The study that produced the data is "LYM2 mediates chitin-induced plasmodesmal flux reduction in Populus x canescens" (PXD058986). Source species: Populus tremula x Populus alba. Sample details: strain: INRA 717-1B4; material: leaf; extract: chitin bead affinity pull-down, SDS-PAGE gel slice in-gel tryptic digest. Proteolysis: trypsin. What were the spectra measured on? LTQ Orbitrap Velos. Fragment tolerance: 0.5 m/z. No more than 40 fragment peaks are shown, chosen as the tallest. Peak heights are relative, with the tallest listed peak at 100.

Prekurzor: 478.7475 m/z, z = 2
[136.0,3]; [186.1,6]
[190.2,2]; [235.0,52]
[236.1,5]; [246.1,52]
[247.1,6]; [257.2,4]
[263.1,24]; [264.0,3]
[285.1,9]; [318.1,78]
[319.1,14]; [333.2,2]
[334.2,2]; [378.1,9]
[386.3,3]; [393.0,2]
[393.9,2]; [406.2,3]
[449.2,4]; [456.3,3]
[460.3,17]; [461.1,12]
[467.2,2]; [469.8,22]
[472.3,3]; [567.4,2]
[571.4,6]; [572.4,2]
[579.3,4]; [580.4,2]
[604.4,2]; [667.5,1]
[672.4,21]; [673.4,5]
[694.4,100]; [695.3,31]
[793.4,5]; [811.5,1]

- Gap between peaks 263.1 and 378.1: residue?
  Difference 115.0, in line with aspartate (D) (residue mass 115.0).

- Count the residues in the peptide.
  A total of 7 residues.

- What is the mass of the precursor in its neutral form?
  955.480 Da, which is the difference m/z − 1.00728 multiplied by 2.

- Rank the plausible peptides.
  YVDVFWK
Match confidence: very likely

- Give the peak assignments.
  y2+ +WK (333.2); y4+ +VF (579.3); y5+ +D (694.4); y6+ +V (793.4); b2+ +YV (263.1); b3+ +D (378.1); a2+ (235.0); a4+ (449.2); p-H2O++ (469.8); y4+ isotope (580.4); y5+ isotope (695.3)